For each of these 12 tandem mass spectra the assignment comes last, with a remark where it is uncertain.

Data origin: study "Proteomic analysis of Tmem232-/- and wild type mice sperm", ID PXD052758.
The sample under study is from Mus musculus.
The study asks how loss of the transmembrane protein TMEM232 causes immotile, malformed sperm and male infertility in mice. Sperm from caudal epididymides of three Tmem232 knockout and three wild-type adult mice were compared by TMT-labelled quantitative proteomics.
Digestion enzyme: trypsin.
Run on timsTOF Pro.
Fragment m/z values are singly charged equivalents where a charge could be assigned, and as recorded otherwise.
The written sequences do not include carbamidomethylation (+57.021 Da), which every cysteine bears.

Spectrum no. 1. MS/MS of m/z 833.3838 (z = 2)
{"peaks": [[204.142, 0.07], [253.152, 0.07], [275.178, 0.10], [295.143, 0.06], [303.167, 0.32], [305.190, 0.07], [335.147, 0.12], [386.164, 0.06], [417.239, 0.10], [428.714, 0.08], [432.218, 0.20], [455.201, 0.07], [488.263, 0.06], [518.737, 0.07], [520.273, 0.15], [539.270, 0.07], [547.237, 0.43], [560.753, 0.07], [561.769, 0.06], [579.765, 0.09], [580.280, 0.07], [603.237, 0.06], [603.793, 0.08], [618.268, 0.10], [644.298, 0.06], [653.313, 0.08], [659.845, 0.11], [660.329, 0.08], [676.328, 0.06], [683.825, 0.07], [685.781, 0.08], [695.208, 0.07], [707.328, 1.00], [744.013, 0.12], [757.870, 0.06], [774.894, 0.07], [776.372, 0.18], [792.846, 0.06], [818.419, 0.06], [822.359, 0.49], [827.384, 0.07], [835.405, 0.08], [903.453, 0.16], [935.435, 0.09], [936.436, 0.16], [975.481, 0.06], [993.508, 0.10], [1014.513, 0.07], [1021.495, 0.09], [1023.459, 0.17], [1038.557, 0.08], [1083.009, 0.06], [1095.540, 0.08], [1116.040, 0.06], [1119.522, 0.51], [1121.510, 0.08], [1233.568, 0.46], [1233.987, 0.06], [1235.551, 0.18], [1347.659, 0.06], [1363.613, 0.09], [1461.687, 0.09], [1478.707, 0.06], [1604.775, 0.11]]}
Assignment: (+26)-LYEDPSIDPFQCR [0.90]
Calculated monoisotopic mass: 1664.7505 Da
Protein match: Alpha-1-antitrypsin 1-6 (Serpina1f, Q9DCQ7)
Organism: Mus musculus
Precursor neutral mass: 1664.753 Da
Peak labels:
y2 335.147
y5 707.328
y6 822.359
y7 935.435
y9 1119.522
y11 1363.613
b2 303.167
b3 432.218
b4 547.237
b5 644.298
a2 275.178

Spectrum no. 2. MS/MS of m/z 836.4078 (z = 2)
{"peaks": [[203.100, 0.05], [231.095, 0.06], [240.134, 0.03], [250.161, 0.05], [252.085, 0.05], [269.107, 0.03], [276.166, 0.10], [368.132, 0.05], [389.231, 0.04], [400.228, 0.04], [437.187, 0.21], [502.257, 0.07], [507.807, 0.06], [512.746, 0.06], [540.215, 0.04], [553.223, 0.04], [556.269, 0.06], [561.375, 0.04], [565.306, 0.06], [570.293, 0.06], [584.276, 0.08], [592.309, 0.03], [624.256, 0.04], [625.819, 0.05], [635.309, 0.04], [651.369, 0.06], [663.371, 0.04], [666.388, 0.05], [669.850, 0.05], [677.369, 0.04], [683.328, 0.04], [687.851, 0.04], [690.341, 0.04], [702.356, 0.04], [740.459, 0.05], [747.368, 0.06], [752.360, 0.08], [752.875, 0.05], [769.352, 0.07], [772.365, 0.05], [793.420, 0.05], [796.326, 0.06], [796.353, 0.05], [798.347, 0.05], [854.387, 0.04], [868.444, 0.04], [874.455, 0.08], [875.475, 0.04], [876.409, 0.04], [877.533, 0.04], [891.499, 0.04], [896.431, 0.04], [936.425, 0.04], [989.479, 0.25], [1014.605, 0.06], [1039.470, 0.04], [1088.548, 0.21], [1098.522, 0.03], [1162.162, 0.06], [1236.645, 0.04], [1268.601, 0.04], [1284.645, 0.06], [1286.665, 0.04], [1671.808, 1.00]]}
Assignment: PAMHFVDHSFQVTR [0.85]
Calculated monoisotopic mass: 1670.7987 Da
Protein match: Zona pellucida-binding protein 2 (Zpbp2, Q6X786)
Organism: Mus musculus
Precursor neutral mass: 1670.801 Da
Peak labels:
y2 276.166
y7 874.455
y8 989.479
y9 1088.548
y12^2+ 752.360
b6 683.328
prec 1671.808

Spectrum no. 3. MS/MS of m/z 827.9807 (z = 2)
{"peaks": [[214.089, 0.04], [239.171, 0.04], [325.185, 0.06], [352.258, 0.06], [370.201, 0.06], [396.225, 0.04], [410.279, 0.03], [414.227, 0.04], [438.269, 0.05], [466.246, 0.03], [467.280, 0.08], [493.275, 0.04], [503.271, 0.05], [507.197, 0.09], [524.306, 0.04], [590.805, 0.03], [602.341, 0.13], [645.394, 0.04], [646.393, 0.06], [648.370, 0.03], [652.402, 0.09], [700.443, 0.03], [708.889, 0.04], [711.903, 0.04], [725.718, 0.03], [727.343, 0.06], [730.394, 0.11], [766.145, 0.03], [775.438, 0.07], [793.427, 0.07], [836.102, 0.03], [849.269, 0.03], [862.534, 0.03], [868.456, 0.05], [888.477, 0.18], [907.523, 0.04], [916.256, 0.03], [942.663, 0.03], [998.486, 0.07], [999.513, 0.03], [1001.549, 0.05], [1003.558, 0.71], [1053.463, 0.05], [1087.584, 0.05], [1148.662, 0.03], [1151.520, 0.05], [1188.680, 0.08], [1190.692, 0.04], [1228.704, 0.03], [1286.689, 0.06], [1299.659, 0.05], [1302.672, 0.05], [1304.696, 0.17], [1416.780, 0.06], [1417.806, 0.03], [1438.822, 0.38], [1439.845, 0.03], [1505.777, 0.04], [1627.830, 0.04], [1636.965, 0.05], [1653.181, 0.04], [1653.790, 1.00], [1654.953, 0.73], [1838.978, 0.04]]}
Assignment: TIPLNLLNELQISGK via the M+2 peak [0.35]
Precursor neutral mass: 1653.947 Da (M+2 peak)
Peak labels:
y6 645.394
y8 888.477
y9 1001.549
y11 1228.704
y13 1438.822
b6 652.402
y6 isotope 646.393

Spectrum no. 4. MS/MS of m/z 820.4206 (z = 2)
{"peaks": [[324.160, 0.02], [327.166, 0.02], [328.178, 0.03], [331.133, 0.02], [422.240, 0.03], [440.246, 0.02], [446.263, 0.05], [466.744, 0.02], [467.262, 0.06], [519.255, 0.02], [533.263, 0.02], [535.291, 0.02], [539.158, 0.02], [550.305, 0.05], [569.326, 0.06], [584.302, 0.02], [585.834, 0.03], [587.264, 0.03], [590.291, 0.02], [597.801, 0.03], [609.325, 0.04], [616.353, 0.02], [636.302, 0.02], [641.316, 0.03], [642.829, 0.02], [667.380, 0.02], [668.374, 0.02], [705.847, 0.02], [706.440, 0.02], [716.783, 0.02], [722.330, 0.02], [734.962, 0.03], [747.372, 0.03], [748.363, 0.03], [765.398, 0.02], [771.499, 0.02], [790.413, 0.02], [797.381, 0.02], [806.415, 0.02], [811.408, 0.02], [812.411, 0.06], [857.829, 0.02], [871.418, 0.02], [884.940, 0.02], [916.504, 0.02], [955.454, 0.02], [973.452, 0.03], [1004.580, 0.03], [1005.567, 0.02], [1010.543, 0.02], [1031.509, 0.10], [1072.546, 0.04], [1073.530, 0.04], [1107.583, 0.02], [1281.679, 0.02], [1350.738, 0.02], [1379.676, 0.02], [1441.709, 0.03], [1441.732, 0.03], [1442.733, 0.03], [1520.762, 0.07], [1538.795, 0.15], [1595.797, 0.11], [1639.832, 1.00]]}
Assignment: TPAGLQVLNDYLADK and a sodium ion in place of a proton (+21.982 Da), position not fixed by the fragments [0.90]
Precursor neutral mass: 1638.827 Da
Peak labels:
y4 446.263
y5 609.325
y8 973.452
y9 1072.546
y13 1441.732
y14 1538.795
b4 327.166
b5 440.246
b7 667.380
b10 1031.509
y8-H2O 955.454
y14-H2O 1520.762
b5-H2O 422.240
b6-H2O 550.305
prec-H2O^2+ 811.408
prec 1639.832
int PAGLQ 467.262
y13 isotope 1442.733

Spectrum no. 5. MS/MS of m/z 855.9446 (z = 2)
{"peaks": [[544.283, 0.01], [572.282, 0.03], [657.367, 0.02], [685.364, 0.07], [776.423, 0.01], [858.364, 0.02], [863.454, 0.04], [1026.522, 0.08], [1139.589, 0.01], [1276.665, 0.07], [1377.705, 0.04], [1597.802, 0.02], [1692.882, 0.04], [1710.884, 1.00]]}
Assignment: LGYTHLYSSTQVSVR [0.99]
Calculated monoisotopic mass: 1709.8737 Da
Protein match: Dolichyl-diphosphooligosaccharide--protein glycosyltransferase 48 kDa subunit (Ddost, O54734)
Organism: Mus musculus
Precursor neutral mass: 1709.875 Da
Peak labels:
y7 776.423
y8 863.454
y9 1026.522
y10 1139.589
y11 1276.665
y12 1377.705
y14 1597.802
b5 572.282
b6 685.364
a5 544.283
a6 657.367
prec 1710.884

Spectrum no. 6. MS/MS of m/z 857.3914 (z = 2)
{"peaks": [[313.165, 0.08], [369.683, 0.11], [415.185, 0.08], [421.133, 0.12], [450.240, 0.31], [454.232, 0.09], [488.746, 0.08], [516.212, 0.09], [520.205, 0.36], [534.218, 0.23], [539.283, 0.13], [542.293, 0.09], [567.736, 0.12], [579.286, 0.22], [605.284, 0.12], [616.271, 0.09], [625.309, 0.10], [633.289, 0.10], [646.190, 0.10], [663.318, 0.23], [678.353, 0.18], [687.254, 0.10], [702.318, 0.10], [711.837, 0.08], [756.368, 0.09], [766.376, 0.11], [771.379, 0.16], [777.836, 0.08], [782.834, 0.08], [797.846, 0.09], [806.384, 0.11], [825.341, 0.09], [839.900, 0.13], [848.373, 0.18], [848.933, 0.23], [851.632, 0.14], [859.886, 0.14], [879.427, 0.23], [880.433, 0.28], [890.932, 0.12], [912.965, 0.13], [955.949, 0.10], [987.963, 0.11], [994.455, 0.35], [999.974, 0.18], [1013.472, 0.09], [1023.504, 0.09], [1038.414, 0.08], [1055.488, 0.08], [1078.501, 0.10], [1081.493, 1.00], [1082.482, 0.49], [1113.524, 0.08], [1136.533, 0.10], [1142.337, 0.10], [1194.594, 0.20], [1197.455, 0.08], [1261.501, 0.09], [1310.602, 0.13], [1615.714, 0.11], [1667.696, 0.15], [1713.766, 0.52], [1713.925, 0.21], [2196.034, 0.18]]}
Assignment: VSW(diox)DISDSNVEQFR [0.85]
Calculated monoisotopic mass: 1712.7642 Da
Protein match: Collagen alpha-1(XIV) chain (Col14a1, Q80X19)
Organism: Mus musculus
Precursor neutral mass: 1712.768 Da
Peak labels:
y3 450.240
y4 579.286
y5 678.353
y7 879.427
y8 994.455
y9 1081.493
y10 1194.594
b4 520.205
b5 633.289
b6-H2O 702.318
prec-H2O^2+ 848.373
prec 1713.766
int SW(diox)D 421.133
int SW(diox)DI 534.218

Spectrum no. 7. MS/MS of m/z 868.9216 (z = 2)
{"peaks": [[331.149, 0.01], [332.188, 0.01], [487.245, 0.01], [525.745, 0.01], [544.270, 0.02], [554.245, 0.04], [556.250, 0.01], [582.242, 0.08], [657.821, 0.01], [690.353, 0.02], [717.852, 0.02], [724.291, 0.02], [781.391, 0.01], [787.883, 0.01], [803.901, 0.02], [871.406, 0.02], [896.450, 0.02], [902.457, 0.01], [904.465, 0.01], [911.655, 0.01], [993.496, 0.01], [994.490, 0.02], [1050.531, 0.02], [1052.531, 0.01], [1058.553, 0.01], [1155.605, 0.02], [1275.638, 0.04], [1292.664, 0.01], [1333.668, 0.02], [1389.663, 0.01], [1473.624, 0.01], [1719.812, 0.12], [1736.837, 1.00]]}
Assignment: MAQNHPGVNVDELGQK [0.90]
Calculated monoisotopic mass: 1735.8312 Da
Protein match: Mucin-2 (Muc5b, E9Q5I3)
Organism: Mus musculus
Precursor neutral mass: 1735.829 Da
Peak labels:
y3 332.188
y8 902.457
y10 1058.553
y11 1155.605
y12 1292.664
b3 331.149
b5 582.242
y12-NH3 1275.638
y13-NH3 1389.663
prec 1736.837

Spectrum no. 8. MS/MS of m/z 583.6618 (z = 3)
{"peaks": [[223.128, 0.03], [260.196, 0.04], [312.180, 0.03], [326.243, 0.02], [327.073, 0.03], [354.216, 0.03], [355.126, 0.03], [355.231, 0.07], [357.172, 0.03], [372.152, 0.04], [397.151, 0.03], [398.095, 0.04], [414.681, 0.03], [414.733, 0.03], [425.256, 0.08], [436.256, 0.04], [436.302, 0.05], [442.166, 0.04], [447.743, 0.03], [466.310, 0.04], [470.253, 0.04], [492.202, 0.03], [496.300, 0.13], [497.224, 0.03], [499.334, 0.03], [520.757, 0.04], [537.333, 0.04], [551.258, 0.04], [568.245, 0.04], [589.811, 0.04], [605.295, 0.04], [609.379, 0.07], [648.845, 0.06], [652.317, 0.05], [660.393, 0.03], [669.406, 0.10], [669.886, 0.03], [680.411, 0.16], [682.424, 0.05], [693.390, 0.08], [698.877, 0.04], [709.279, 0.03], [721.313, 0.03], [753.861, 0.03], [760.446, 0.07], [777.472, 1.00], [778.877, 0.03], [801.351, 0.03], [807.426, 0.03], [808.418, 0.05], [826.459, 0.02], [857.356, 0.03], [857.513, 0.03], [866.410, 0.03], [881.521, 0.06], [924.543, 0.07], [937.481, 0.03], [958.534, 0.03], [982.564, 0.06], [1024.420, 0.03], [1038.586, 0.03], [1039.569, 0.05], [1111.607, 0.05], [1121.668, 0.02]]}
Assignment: QLLVEQNFPAIAIHR [0.99]
Calculated monoisotopic mass: 1747.9733 Da
Precursor neutral mass: 1747.964 Da
Peak labels:
y2 312.180
y3 425.256
y4 496.300
y5 609.379
y6 680.411
y7 777.472
y8 924.543
y9 1038.586
b3 355.231
y7-NH3 760.446
b6-H2O 693.390
b7-H2O 807.426
b7-NH3 808.418
int LLV 326.243
int EQN 372.152

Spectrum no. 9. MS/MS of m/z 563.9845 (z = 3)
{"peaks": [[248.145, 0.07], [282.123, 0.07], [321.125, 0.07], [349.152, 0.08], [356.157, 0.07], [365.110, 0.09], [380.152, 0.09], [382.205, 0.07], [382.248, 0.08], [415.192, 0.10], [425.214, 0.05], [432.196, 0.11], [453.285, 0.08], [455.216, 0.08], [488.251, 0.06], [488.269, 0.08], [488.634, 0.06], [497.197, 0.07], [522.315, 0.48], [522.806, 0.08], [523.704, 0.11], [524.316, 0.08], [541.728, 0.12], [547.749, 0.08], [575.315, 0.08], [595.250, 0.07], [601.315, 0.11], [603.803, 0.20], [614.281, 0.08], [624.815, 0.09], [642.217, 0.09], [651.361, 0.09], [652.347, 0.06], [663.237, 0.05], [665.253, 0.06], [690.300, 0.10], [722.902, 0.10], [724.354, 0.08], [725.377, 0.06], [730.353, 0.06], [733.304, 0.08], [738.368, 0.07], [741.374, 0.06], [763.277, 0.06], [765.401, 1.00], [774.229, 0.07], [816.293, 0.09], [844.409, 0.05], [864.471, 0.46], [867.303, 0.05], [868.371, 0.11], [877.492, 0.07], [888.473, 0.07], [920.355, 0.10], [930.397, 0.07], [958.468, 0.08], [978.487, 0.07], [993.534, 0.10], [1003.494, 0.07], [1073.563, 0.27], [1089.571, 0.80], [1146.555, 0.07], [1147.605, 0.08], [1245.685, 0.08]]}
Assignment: FVVVVGPQVNEPHIR [0.90]
Calculated monoisotopic mass: 1688.9362 Da
Protein match: Collagen alpha-1(VI) chain (Col6a1, Q04857)
Organism: Mus musculus
Precursor neutral mass: 1688.932 Da
Peak labels:
y4 522.315
y5 651.361
y6 765.401
y7 864.471
y9 1089.571
y11 1245.685
y8-NH3^2+ 488.251

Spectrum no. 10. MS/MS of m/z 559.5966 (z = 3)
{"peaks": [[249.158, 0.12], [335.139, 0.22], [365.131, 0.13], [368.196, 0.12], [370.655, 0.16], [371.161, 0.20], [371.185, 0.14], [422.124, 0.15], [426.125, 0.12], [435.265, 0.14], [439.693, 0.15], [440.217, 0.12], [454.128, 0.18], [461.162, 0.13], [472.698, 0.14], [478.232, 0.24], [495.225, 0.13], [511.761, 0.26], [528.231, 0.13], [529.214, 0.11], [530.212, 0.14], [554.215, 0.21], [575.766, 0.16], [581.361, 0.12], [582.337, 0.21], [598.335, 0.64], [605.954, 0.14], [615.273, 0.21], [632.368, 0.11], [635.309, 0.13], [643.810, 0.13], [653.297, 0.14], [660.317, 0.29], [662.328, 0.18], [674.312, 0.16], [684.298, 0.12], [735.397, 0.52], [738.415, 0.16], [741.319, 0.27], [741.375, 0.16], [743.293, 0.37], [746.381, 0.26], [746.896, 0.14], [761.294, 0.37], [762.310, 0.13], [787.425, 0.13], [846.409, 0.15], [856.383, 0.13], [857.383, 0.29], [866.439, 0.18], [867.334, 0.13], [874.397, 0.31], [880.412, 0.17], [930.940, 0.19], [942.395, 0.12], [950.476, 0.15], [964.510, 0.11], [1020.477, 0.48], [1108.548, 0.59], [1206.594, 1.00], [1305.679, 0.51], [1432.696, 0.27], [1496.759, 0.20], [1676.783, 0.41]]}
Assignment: PM(ox)IHNMAMHYLFR [0.45]; else PMIHNM(ox)AMHYLFR [0.30]; else P(ox)MIHNMAMHYLFR [0.20]
These differ only in where the modification sits.
Protein match: Alpha-1-antitrypsin 1-6 (Serpina1f, Q9DCQ7)
Organism: Mus musculus
Precursor neutral mass: 1675.768 Da
Peak labels under the best match:
y3 435.265
y4 598.335
y5 735.397
y5^2+ 368.196
y6 866.439
y10^2+ 660.317
y11 1432.696
b8 942.395
prec 1676.783

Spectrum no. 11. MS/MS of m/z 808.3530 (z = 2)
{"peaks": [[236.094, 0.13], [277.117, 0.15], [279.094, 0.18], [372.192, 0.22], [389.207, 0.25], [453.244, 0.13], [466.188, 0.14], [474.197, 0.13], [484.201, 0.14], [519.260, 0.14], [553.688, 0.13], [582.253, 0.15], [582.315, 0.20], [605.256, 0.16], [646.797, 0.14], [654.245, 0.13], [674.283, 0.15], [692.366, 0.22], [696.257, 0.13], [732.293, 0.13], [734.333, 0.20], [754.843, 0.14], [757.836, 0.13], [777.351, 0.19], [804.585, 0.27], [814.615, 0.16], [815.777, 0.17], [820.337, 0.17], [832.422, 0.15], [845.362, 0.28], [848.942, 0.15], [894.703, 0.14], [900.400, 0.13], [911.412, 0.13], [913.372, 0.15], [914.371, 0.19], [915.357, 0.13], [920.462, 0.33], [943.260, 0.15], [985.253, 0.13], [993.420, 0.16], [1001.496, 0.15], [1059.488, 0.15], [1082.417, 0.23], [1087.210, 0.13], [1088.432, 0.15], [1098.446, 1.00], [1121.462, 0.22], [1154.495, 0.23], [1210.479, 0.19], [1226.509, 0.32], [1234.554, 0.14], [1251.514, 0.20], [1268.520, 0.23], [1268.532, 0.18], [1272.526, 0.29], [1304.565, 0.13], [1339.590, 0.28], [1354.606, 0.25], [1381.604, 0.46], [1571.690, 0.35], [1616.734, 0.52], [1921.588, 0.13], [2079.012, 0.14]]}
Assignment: EFIQGQGGWENLES plus a sodium ion in place of a proton (+21.982 Da), site not determined [0.90]
Protein match: Bcl-2-like protein 15 (Bcl2l15, Q08ED0)
Organism: Mus musculus
Precursor neutral mass: 1614.691 Da
Peak labels:
y8 913.372
y10 1098.446
y11 1226.509
y12 1339.590
b2 277.117
b10 1154.495
b11 1268.532
b12 1381.604
b3-H2O 372.192
b11-NH3 1251.514

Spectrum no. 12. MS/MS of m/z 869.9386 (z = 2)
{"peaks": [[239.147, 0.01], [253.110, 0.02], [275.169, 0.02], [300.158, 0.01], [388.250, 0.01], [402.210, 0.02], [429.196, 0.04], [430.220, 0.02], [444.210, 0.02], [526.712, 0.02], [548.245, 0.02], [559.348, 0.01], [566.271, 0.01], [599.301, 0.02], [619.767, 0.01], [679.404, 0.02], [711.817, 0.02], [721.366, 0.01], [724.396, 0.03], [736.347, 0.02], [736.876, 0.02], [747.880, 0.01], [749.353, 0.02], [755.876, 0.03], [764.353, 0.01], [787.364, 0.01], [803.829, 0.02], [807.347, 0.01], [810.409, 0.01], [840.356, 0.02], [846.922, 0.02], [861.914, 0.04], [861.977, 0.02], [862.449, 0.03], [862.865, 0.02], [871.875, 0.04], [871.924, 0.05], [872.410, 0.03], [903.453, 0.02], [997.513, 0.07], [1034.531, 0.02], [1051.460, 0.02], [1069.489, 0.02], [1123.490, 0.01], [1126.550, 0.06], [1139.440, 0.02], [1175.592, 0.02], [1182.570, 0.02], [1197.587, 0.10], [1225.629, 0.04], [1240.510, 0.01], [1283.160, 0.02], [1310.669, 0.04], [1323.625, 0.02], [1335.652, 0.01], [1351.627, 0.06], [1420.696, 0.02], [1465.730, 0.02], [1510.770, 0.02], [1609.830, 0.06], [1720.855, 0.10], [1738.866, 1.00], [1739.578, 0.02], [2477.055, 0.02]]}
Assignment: EVAELAECIGSGLIQK plus a sodium ion in place of a proton (+21.982 Da), site not determined [0.90]
Protein match: Long-chain-fatty-acid--CoA ligase 1 (Acsl1, P41216)
Organism: Mus musculus
Precursor neutral mass: 1737.863 Da
Peak labels:
y2 275.169
y3 388.250
y10 1126.550
y11 1197.587
y11^2+ 599.301
y12 1310.669
y14 1510.770
y14^2+ 755.876
y15 1609.830
b3 300.158
b4 429.196
b7 764.353
b13 1351.627
a7 736.347
a13 1323.625
prec 1738.866